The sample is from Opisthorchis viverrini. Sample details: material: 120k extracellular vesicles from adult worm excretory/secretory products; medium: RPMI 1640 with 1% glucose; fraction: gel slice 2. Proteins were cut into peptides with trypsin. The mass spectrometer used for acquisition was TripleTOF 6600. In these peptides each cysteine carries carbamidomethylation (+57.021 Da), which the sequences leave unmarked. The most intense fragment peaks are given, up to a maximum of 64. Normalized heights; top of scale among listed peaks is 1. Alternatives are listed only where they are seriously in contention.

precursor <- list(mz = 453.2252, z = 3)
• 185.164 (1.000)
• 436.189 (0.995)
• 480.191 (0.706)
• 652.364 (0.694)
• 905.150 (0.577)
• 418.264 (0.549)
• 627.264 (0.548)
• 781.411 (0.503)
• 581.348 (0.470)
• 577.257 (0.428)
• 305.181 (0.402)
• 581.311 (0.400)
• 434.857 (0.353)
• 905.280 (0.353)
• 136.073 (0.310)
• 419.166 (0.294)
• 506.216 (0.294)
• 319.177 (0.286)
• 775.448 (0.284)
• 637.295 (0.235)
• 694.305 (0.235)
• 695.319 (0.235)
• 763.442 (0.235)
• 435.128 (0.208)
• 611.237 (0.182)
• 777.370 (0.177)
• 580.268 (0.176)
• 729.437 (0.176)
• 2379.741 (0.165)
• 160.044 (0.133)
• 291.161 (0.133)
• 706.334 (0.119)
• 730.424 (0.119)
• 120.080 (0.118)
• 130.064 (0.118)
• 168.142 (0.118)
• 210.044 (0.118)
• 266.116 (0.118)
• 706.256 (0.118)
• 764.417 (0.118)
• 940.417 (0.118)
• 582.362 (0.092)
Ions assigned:
305.181 → y3 +GTK
418.264 → y4 +L
652.364 → y6 +AY
781.411 → y7 +E
577.257 → b5
940.417 → b8 +EAY
136.073 → imm. Y
Potential peptides:
1. M(+15.99)KETAEAYLGTK, strong
PTMs: oxidation on M1
Elemental formula: C58H96N14O21S
Mass error: -4.2 ppm
Explained intensity: 23%
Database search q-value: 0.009
Stretches of unproven order: M1-A5, A7-Y8, G10-K12